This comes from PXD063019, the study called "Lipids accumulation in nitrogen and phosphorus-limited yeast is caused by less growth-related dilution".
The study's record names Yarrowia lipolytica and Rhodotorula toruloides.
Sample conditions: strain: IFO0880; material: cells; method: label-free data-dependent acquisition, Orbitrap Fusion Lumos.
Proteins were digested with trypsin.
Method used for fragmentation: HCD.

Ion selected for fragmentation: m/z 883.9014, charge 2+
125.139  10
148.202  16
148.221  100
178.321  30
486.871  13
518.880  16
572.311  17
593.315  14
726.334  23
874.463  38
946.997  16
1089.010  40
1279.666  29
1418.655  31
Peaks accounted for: y11 1418.655
Putative peptide: YANPLTETC(nem)LEEMK, weak, 60%
Observed mass: 1765.788 Da